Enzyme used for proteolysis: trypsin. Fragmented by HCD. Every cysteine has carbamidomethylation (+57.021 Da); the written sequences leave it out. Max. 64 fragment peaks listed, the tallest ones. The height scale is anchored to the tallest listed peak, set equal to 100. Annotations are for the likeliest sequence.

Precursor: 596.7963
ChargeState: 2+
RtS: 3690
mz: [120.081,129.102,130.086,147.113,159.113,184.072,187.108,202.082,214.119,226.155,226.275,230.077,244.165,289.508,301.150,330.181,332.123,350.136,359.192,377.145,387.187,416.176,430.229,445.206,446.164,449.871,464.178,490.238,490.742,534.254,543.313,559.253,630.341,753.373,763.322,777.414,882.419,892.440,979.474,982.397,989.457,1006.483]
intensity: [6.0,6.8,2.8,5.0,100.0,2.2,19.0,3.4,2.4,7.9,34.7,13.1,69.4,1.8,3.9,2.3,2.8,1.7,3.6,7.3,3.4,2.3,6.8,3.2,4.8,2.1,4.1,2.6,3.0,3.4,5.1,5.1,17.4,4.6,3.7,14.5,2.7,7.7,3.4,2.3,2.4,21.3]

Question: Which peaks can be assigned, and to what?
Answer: imm(F) 120.081, y(1)-H2O 129.102, y(1)-NH3 130.086, y(1) 147.113, a(2) 159.113, b(2) 187.108, internal ND-CO 202.082, internal VN 214.119, y(2)-H2O 226.155, internal ND 230.077, y(2) 244.165, b(3) 301.150, internal DFS-H2O 332.123, internal DFS 350.136, y(3) 359.192, internal NDF 377.145, internal SIAD 387.187, b(4) 416.176, y(4) 430.229, internal NDFS 464.178, y(5) 543.313, y(6) 630.341, y(7) 777.414, y(8) 892.440, y(9)-NH3 989.457, y(9) 1006.483

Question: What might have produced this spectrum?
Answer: {"SVNDFSIADPK": "confident, 99%"}

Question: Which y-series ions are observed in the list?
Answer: y1, y2, y3, y4, y5, y6, y7, y8 and y9.